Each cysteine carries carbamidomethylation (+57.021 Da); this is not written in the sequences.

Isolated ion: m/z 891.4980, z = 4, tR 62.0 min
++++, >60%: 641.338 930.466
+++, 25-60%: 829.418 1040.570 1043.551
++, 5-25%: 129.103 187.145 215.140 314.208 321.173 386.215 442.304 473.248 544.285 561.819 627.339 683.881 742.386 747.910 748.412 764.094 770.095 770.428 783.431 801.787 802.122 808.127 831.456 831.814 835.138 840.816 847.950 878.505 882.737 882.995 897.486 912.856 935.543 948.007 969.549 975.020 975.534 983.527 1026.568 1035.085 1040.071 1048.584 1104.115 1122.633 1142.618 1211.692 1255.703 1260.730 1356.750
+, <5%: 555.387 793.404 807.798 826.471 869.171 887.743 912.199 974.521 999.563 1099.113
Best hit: [Gln->pyro-Glu]-QLKEARGKIDMLQAEVTALKTLVITSTPASPNR
Estimated confidence: 99%
Lower-ranked matches: -
PTMs: cyclisation to pyroglutamate on the N-terminus
Chemical formula: C155H268N44O49S
Cleavages seen: 21 of 32
Organism: Homo sapiens
Ions assigned:
m/z 187.145: internal TL-CO
m/z 215.140: internal TL
m/z 314.208: internal TLV
m/z 321.173: y6 2+
m/z 386.215: y3
m/z 442.304: internal KTLV
m/z 473.248: y4
m/z 544.285: y5
m/z 561.819: b10 2+
m/z 627.339: b11 2+
m/z 641.338: y6
m/z 683.881: b12 2+
m/z 742.386: y7
m/z 747.910: b13 2+
m/z 748.412: b7-H2O
m/z 770.095: b21 3+
m/z 770.428: b21 3+ isotope
m/z 783.431: b14 2+
m/z 807.798: b22 3+
m/z 808.127: b22 3+ isotope
m/z 826.471: y16-NH3 2+
m/z 829.418: y8
m/z 840.816: b23 3+
m/z 847.950: b15 2+
m/z 878.505: b24 3+
m/z 897.486: b16 2+
m/z 912.199: b25 3+
m/z 930.466: y9
m/z 948.007: b17 2+
m/z 974.521: b18-H2O 2+
m/z 975.020: b18-NH3 2+
m/z 983.527: b18 2+
m/z 999.563: y19 2+
m/z 1026.568: y20-NH3 2+
m/z 1035.085: y20 2+
m/z 1040.071: b19 2+
m/z 1040.570: b19 2+ isotope
m/z 1043.551: y10
m/z 1099.113: y21 2+
m/z 1104.115: b20 2+
m/z 1122.633: b10
m/z 1142.618: y11
m/z 1255.703: y12
m/z 1356.750: y13

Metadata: The specimen is from Homo sapiens. Enzymatic digestion was performed using trypsin. The technique used to fragment the peptides was HCD.